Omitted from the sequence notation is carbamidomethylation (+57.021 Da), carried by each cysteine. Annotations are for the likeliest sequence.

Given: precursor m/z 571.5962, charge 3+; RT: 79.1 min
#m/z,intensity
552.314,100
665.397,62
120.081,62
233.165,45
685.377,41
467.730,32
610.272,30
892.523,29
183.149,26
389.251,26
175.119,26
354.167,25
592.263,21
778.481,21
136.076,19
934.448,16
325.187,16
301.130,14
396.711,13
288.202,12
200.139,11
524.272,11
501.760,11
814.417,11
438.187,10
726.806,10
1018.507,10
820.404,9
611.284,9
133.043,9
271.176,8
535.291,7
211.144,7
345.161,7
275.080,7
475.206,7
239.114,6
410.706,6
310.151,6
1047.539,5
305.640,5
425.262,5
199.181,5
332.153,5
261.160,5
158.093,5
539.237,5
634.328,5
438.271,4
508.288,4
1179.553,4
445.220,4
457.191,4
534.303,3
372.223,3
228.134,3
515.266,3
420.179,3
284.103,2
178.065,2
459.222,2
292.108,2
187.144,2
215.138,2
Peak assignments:
y1 +R: 175.119
y2 +I: 288.202
y3 +H: 425.262
y5 +PY: 685.377
y6 +E: 814.417
y8 +GF: 1018.507
y12 2+: 726.806
b2 +FI: 261.160
y1-NH3: 158.093
y2-NH3: 271.176
a2: 233.165
int. IGG: 228.134
int. GGC: 275.080
immonium F: 120.081
immonium C(cam): 133.043
immonium Y: 136.076
Peptide: FIGGCCGFEPYHIR, 99%
Formula: C77H109N21O20S2
Precursor error: +4.0 ppm
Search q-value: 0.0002
From protein: Hcy-binding domain-containing protein (NEMVEDRAFT_v1g236455, A7RLS1)
Taxon: Nematostella vectensis
Observed mass: 1711.767 Da
Probably co-isolated: YHHTAPINLLYTLR, 3+, precursor 571.31. Ions: b2 301.130, y3 389.251, b3 438.187, b4 539.237, y4 552.314, b5 610.272, y5 665.397, y6 778.481, b7 820.404, y7 892.523, b8 934.448, b9 1047.539

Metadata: Derived from Nematostella vectensis. Protein cleavage by trypsin. Run on Q Exactive, fragmented with HCD.